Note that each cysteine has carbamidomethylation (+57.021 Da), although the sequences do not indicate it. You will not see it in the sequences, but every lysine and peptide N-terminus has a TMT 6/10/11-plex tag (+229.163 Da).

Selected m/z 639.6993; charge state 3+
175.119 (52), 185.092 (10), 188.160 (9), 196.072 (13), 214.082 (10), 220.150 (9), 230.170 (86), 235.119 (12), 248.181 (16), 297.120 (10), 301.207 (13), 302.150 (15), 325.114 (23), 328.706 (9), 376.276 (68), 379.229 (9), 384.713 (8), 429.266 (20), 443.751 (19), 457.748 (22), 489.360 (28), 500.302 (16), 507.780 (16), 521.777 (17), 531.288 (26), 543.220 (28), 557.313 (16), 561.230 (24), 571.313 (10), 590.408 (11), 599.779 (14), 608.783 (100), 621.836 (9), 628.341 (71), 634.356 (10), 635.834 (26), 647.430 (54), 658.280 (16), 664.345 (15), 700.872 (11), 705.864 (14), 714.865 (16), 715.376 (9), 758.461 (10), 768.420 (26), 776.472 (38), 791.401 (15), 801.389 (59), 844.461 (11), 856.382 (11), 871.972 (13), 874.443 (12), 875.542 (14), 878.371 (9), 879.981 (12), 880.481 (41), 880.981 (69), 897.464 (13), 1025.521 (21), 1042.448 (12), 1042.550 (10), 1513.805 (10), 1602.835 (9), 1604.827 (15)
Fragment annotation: tag ion at 230.170; b1 at 301.207; b4²⁺ at 328.706; y1 at 376.276; b5-NH3²⁺ at 384.713; b2 at 429.266; b6²⁺ at 457.748; y2 at 489.360; b3 at 500.302; b7²⁺ at 521.777; b8²⁺ at 571.313; y3 at 590.408; b9²⁺ at 635.834; y4 at 647.430; b10²⁺ at 664.345; b11-H2O²⁺ at 705.864; b11²⁺ at 714.865; y5-H2O at 758.461; b5-NH3 at 768.420; y5 at 776.472; y6 at 875.542; b6-NH3 at 897.464; b7-NH3 at 1025.521; b7 at 1042.550
ID: AQAREEQVEGTIK (confidence 0.99)
Formula: C76[13C]8H143N21[15N]2O27
Theoretical neutral mass: 1916.0733 Da
Error: +1.5 ppm
Share of listed intensity explained: 40%
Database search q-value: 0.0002
Source protein: Dystonin (DST, Q03001)
Species: Homo sapiens
Neutral mass: 1916.076 Da
Stretches of unproven order: none

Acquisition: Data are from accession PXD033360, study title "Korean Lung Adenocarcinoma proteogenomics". In terms of species, the sample is from Homo sapiens. Experimental condition: material: lung tissue; clinical group: never-smoker lung adenocarcinoma without EGFR or ALK alteration; extract: tryptic peptides, high-pH reversed-phase fraction, global proteome; fraction: 24. Enzymatic digestion was performed using trypsin. The fragmentation method was HCD, and the measurements were made on Q Exactive.